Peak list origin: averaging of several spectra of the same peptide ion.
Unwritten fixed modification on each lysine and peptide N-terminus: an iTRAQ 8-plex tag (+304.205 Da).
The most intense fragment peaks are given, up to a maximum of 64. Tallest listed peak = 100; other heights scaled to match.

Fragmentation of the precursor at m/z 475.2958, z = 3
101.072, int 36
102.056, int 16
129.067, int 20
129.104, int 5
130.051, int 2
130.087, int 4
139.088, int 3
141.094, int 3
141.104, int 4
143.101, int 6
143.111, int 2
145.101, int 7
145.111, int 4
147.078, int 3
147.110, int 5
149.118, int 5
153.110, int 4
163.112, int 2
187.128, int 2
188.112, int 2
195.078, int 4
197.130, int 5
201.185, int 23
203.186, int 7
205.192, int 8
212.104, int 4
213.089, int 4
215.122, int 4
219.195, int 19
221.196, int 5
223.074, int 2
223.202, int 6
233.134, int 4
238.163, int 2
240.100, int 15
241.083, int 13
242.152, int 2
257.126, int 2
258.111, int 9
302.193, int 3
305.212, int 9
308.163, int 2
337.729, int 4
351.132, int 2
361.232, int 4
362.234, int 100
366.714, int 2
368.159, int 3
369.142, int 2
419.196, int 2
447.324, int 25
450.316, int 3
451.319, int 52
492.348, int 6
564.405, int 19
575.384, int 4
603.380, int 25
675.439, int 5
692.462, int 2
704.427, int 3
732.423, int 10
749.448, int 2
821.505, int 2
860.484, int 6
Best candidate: GIQEQLK
Match confidence: almost certain, 99%
PTMs: only the fixed ones | Formula: C49[13C]14H110N16[15N]2O18 | Source protein: Elongation factor G (fusA, P0A6M8) | Position in protein: 556-562 | Order not shown by the fragments: I2-Q3
Annotation: imm Q at 101.072 | imm E at 102.056 | internal QE-H2O at 240.100 | internal IQ at 242.152 | internal QE at 258.111 | tag ion at 305.212 | b1 at 362.234 | a2 at 447.324 | y1 at 451.319 | y2 at 564.405 | a3 at 575.384 | b3 at 603.380 | y3-NH3 at 675.439 | y3 at 692.462 | a4 at 704.427 | b4 at 732.423 | y4 at 821.505 | b5 at 860.484

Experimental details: Derived from Escherichia coli. Fragmentation method: HCD.